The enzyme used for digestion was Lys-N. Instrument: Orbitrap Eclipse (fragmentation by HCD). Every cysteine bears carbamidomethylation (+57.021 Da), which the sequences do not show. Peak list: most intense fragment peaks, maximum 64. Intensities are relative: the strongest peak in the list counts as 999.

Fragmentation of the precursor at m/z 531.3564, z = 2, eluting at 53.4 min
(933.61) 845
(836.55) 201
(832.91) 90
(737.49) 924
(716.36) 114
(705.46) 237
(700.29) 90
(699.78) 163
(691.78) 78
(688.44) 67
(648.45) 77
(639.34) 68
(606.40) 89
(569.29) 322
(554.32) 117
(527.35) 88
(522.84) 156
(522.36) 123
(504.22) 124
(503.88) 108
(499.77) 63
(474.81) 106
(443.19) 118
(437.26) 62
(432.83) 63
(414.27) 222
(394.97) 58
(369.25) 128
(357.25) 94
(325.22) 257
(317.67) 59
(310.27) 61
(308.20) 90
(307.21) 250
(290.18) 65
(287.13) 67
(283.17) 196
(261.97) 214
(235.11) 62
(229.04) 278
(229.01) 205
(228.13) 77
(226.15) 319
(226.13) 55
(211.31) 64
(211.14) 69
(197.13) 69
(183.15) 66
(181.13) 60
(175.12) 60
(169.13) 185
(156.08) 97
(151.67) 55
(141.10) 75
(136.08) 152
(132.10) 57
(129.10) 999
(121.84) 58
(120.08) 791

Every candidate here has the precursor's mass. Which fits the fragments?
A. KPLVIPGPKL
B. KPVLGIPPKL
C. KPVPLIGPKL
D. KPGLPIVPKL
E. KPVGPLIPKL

Candidate C.

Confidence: confident
What each peak is:
y1	132.10
y3	357.25
y4	414.27
y5	527.35
y7	737.49
y7++	369.25
y8	836.55
y9	933.61
b2	226.15
b3	325.22
b6	648.45
b7	705.46
b3-H2O	307.21
b3-NH3	308.20
b7-NH3	688.44
precursor-H2O++	522.36
precursor-NH3++	522.84
internal PV-CO	169.13
internal PL-CO	183.15
internal PV	197.13
internal PL	211.14
internal GPK	283.17